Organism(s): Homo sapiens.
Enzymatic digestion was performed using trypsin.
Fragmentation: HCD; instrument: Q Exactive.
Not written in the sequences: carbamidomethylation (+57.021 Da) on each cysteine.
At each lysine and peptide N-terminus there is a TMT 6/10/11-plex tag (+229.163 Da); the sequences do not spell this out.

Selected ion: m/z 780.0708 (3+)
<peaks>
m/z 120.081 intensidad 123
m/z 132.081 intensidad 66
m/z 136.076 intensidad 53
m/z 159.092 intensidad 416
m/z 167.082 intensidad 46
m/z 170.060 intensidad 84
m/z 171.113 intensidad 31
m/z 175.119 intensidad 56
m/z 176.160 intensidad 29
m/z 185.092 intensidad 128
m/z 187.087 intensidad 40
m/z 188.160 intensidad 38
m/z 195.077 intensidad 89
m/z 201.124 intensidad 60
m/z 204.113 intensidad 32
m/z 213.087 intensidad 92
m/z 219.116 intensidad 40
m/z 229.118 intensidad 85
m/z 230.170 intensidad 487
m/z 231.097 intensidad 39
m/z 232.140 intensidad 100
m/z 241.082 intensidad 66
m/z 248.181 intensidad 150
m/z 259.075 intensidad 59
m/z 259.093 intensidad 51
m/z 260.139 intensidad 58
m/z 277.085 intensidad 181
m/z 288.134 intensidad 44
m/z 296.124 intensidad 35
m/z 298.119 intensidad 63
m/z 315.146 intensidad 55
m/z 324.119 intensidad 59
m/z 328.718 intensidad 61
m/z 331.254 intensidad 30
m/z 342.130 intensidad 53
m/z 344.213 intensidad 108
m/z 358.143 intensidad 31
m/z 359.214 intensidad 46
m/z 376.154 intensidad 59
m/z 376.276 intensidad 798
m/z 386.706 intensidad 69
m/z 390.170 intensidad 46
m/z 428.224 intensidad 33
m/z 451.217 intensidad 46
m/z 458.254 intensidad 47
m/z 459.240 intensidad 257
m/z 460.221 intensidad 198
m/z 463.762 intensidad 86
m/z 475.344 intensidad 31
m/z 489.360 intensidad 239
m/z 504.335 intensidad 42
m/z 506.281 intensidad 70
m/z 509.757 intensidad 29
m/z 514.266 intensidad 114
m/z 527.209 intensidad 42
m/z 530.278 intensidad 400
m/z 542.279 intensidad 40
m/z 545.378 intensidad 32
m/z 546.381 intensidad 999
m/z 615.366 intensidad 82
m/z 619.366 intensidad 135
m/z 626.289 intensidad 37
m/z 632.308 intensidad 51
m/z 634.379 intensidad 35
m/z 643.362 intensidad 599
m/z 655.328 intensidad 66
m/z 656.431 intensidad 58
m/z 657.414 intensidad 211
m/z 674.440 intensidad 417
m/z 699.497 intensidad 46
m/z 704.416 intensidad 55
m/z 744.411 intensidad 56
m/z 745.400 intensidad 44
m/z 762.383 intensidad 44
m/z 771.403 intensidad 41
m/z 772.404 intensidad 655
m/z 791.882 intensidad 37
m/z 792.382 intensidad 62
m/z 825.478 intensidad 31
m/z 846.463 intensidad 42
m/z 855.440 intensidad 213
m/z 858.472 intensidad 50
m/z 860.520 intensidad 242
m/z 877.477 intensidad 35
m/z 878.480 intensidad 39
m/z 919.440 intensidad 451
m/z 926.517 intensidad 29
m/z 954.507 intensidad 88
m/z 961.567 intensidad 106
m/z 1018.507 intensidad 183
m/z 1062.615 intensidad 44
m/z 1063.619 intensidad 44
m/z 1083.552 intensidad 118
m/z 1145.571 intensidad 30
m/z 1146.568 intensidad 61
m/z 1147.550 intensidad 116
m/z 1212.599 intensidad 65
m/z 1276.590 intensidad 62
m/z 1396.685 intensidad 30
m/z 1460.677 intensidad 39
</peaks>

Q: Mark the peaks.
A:
ion	m/z
y1 +K	376.276
y2 +L	489.360
y3 +G	546.381
y4 +Q	674.440
y5 +W	860.520
y6 +T	961.567
y7 +T	1062.615
b1 +N	344.213
b2 +D	459.240
b3 +A	530.278
b4 +L	643.362
b5 +E	772.404
b6 +M(ox)	919.440
b7 +V	1018.507
b8 +E	1147.550
b9 +E	1276.590
y4-H2O	656.431
y4-NH3	657.414
b6-CH4SO	855.440
b7-CH4SO	954.507
b8-CH4SO	1083.552
b9-CH4SO	1212.599
b11-H2O	1460.677
a4	615.366
a5	744.411
GL internal	171.113
VE-CO internal	201.124
ET-H2O internal	213.087
VE internal	229.118
ET internal	231.097
EE-H2O internal	241.082
EM(ox)-H2O internal	259.075
EE internal	259.093
TW-CO internal	260.139
EM(ox) internal	277.085
TW internal	288.134
WQ internal	315.146
EM(ox)V-H2O internal	358.143
EM(ox)V internal	376.154
LEM(ox) internal	390.170
imm. W	159.092
tag ion	230.170
y7+i	1063.619

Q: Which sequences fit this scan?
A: NDALEM(ox)VEETTWQGLK
Match probability: 99%